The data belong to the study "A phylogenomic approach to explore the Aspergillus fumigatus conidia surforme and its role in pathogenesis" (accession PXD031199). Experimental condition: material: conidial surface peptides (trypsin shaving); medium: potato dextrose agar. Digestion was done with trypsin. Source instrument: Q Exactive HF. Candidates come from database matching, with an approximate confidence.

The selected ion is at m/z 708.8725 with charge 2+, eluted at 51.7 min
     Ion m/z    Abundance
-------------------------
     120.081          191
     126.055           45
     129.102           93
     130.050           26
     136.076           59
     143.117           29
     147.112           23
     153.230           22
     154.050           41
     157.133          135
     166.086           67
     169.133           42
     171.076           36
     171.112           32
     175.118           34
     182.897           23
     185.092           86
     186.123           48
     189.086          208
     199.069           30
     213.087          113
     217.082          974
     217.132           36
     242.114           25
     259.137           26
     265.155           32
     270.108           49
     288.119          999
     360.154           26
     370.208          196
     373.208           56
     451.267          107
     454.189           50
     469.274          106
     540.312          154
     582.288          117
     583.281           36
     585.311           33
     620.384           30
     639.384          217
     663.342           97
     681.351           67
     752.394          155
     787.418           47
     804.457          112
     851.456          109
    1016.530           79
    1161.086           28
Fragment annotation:
y1+: 166.086
y2+: 265.155
y6+: 620.384
y8+: 804.457
y10+: 1016.530
b2+: 217.082
b3+: 288.119
b2-H2O+: 199.069
b3-H2O+: 270.108
a2+: 189.086
int VA-CO: 143.117
int VA: 171.112
int PS: 185.092
int GK: 186.123
int PD: 213.087
int PSG: 242.114
int PSGK: 370.208
int PDPSG: 454.189
int PSGKV: 469.274
int PSGKVA: 540.312
int PDPSGK: 582.288
imm F: 120.081
Call: SEAIPDPSGKVAVF
ID confidence: 99%
Elemental formula: C64H101N15O21 | Theoretical neutral mass: 1415.7296 Da | Precursor mass error: +0.6 ppm | Explained intensity: 70% | Bond coverage: 7 of 13 | Precursor neutral mass: 1415.730 Da | Termini: one end was not made by the enzyme